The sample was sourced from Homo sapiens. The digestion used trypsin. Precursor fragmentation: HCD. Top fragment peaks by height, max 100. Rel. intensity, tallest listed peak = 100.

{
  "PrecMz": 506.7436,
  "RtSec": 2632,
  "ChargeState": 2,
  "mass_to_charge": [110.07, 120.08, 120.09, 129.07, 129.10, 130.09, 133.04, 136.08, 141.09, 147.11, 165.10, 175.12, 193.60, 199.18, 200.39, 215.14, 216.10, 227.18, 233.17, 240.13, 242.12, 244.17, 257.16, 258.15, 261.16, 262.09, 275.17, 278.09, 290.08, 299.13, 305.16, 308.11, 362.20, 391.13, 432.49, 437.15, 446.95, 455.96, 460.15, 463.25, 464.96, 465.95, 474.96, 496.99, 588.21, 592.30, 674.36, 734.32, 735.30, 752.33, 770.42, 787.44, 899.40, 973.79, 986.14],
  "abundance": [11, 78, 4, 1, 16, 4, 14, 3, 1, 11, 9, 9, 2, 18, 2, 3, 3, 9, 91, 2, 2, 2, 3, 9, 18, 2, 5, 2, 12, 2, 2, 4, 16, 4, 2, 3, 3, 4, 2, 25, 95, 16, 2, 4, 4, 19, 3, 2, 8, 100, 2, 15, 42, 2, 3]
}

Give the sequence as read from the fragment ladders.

For the precursor at m/z 506.7436 in charge state 2+, the neutral mass is 1011.473 Da.

Stepping through the y ions from the C-terminus, beginning from water plus a proton (19.018):
y1 147.11: +128.09 = K
y2 275.17: +128.06 = Q
y3 362.20: +87.03 = S
y4 463.25: +101.05 = T
y5 592.30: +129.05 = E
y6 752.33: +160.03 = C(+57.02)
y7 899.40: +147.07 = F
Step from the final y ion to the whole peptide (MH+): 113.08 = L/I

The peptide that matches is IFC(+57.02)ETSQK, with a calculated mass of 1011.470 Da. Note that the steps do not separate L from I.

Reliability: 99%
Interpreted peaks: {"F immonium": 120.08, "y1-H2O": 129.10, "y1-NH3": 130.09, "C(cam) immonium": 133.04, "y1": 147.11, "int(SQ)": 216.10, "a2": 233.17, "y2-H2O": 257.16, "y2-NH3": 258.15, "b2": 261.16, "int(C(+57.02)E-CO)": 262.09, "y2": 275.17, "int(C(+57.02)E)": 290.08, "int(FC(+57.02))": 308.11, "y3": 362.20, "int(C(+57.02)ET)": 391.13, "int(FC(+57.02)E)": 437.15, "y4": 463.25, "y5": 592.30, "y6-H2O": 734.32, "y6-NH3": 735.30, "y6": 752.33, "y7": 899.40}